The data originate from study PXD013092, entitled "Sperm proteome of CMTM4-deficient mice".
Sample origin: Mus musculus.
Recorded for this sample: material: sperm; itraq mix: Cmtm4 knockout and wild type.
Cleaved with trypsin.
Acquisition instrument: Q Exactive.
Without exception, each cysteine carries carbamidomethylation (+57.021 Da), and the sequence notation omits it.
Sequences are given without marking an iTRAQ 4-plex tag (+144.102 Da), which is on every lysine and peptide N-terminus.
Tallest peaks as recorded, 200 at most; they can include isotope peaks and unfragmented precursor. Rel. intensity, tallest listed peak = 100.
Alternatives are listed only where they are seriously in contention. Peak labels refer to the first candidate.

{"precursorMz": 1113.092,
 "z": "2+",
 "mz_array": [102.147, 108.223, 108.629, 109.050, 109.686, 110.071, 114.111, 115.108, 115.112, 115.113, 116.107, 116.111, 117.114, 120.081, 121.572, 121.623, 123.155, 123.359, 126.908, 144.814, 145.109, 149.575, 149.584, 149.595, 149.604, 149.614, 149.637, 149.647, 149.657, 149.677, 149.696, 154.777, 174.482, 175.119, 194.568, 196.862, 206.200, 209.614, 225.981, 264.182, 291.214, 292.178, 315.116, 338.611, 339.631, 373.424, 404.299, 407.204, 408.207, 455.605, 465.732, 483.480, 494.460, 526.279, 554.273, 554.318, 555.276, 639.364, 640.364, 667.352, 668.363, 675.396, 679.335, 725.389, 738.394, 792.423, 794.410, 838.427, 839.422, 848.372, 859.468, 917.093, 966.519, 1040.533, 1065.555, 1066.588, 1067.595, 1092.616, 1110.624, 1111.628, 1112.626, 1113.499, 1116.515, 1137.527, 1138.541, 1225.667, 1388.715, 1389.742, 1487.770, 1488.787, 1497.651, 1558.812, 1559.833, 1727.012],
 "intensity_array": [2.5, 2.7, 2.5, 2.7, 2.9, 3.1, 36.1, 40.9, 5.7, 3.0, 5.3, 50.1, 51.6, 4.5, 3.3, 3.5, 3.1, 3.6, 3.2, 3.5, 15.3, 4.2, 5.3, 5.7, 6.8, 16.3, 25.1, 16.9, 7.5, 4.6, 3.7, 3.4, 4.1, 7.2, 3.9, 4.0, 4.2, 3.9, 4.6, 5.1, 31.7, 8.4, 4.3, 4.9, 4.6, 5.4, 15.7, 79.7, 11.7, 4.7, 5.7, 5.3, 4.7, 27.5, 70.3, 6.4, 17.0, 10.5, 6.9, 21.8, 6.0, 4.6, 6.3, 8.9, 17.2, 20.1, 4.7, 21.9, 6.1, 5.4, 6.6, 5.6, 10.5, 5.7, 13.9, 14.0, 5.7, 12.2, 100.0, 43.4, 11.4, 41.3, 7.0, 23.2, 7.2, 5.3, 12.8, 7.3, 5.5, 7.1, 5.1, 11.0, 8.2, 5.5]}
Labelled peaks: y1 +K (291.214); y2 +L (404.299); y12 (1388.715); y13 +V (1487.770); y14 +A (1558.812); b1 +F (292.178); b2 +D (407.204); b3 +F (554.273); b4 +I (667.352); b5 +A (738.394); b8 +VYD[+21.9819] (1137.527); a1 (264.182); a3 (526.279); a4 (639.364); immonium F (120.081); cleaved tag (145.109); tag reporter (114.111); tag reporter (115.108); tag reporter (115.112); tag reporter (115.113); tag reporter (116.107); tag reporter (116.111); tag reporter (117.114); b2 iso1 (408.207); b3 iso1 (555.276); a4 iso1 (640.364)
Possible identities:
#1 FDFIAVYDGPSTTAGLLK, carrying a sodium ion in place of a proton (+21.982 Da) at an undetermined site: 90%
Species: Mus musculus